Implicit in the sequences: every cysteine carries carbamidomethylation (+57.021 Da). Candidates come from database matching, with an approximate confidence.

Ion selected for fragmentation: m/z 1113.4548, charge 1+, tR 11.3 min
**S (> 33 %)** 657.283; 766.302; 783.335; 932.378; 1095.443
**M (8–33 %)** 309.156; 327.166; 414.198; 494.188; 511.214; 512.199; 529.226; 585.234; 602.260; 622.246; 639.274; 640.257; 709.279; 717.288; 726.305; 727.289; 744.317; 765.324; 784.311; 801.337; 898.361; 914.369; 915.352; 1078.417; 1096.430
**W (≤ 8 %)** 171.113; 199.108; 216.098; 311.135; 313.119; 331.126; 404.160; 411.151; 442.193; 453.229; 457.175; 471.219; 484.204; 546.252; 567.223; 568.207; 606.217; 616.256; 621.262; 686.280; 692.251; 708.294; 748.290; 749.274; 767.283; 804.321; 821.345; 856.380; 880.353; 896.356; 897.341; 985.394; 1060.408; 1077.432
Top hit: QSDPTQSGMY, almost certain, 99%
Modified residues: none
Calculated monoisotopic mass: 1112.4444 Da
Share of listed intensity explained: 84%
Protein match: HMG box-containing protein 1 (HBP1, O60381)
Measured neutral mass: 1112.448 Da
Order taken from the database: none
Annotation: 171.113 -> PT-CO internal, 199.108 -> PT internal, 216.098 -> b(2)+, 309.156 -> PTQ-H2O internal, 313.119 -> y(2)+, 327.166 -> PTQ internal, 331.126 -> b(3)+, 404.160 -> QSGM internal, 414.198 -> PTQS internal, 442.193 -> DPTQ internal, 457.175 -> y(4)+, 471.219 -> PTQSG internal, 511.214 -> b(5)-H2O+, 512.199 -> b(5)-NH3+, 529.226 -> b(5)+, 567.223 -> y(5)-H2O+, 568.207 -> y(5)-NH3+, 585.234 -> y(5)+, 602.260 -> PTQSGM internal, 639.274 -> b(6)-H2O+, 640.257 -> b(6)-NH3+, 657.283 -> b(6)+, 686.280 -> y(6)+, 726.305 -> b(7)-H2O+, 727.289 -> b(7)-NH3+, 744.317 -> b(7)+, 765.324 -> y(7)-H2O+, 766.302 -> y(7)-NH3+, 783.335 -> y(7)+, 784.311 -> b(8)-NH3+, 801.337 -> b(8)+, 880.353 -> y(8)-H2O+, 898.361 -> y(8)+, 914.369 -> b(9)-H2O+, 915.352 -> b(9)-NH3+, 932.378 -> b(9)+, 985.394 -> y(9)+, 1095.443 -> precursor-H2O+, 1096.430 -> precursor-NH3+

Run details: Species of origin: Homo sapiens. Conditions of this sample: strain: A375; material: melanoma cells; genotype: wild type; extract: MHC class I immunopeptides (mild acid elution); method: Orbitrap Astral, data dependent acquisition. Protease: none. Fragmentation: HCD.